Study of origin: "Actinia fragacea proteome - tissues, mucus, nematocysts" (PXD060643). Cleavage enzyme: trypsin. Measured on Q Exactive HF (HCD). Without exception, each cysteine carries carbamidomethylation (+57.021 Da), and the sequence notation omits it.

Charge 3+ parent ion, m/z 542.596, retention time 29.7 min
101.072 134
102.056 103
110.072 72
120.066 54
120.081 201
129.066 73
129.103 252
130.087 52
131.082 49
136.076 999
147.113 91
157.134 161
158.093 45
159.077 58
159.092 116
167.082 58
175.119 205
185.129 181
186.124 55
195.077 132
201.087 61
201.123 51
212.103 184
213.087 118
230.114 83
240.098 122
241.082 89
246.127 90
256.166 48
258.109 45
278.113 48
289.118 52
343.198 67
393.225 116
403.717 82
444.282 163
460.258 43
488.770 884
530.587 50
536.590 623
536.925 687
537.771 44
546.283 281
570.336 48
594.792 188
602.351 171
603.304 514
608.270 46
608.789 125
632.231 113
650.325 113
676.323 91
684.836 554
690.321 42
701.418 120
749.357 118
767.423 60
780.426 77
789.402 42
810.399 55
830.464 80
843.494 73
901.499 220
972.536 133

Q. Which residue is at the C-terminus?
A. Arginine, symbol R.

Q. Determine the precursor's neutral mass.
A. M = (m/z − 1.00728) × 3 = 1624.766 Da.

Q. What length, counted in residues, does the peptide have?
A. Peptide length = 13 residues.

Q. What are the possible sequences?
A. QEYNDGLRQEFAR (prob. 99%)

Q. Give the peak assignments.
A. 175.119 y1, 393.225 y3, 650.325 y5, 403.717 y6++, 460.258 y7++, 488.770 y8++, 546.283 y9++, 603.304 y10++, 684.836 y11++, 749.357 y12++, 258.109 b2, 158.093 y1-NH3, 789.402 y6-NH3, 901.499 y7-H2O, 537.771 y9-NH3++, 594.792 y10-NH3++, 676.323 y11-NH3++, 240.098 b2-H2O, 241.082 b2-NH3, 632.231 b5-H2O, 608.270 b10-H2O++, 101.072 a1, 230.114 a2, 536.590 p-H2O+++, 278.113 internal YN, 102.056 imm E, 120.081 imm F, 136.076 imm Y, 536.925 p-H2O+++ isotope
Another precursor seems to contribute: IAAEVSAPLSK [z=2] - 147.113 y1, 185.129 b2, 256.166 b3, 444.282 y4, 602.351 y6, 701.418 y7, 830.464 y8, 972.536 y10